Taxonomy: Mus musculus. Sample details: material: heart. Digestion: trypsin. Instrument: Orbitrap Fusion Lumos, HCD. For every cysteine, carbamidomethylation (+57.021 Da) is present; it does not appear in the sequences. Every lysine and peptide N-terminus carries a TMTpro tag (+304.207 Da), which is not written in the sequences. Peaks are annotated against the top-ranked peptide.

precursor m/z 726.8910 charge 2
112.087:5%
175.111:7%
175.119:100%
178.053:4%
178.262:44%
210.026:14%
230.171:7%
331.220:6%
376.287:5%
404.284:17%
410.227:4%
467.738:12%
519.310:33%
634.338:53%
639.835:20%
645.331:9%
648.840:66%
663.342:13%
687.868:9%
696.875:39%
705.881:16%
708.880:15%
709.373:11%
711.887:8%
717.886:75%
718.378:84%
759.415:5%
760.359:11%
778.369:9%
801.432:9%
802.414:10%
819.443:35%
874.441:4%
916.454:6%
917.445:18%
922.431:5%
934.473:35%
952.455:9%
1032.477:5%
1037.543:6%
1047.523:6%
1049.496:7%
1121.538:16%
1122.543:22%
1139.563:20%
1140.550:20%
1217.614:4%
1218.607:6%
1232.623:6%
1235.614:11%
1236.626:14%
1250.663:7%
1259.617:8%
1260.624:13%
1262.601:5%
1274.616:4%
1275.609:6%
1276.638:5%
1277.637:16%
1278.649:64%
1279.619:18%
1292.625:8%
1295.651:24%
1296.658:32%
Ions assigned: 175.119: y1 +R, 331.220: y2 +R, 819.443: y8, 410.227: y8++, 934.473: y9 +D, 467.738: y9++, 1049.496: y10 +D, 404.284: b1 +V, 519.310: b2 +D, 634.338: b3 +D, 952.455: b7, 639.835: b10++ +IGR, 801.432: y8-H2O, 802.414: y8-NH3, 916.454: y9-H2O, 917.445: y9-NH3, 1032.477: y10-NH3, 1047.523: b8-H2O, 376.287: a1, 717.886: prec-H2O++, 718.378: prec-NH3++, 112.087: R-NH3 immonium
Best candidate: VDDSSGSIGRR - 99%
PTMs: only the fixed ones
Formula: C52[13C]7H102N18[15N]2O22
Calculated monoisotopic mass: 1451.7653 Da
Intensity explained: 47%
Bond coverage: 6 of 10
Neutral mass: 1451.767 Da
Residues whose order the peaks leave open: S4-S7, I8-G9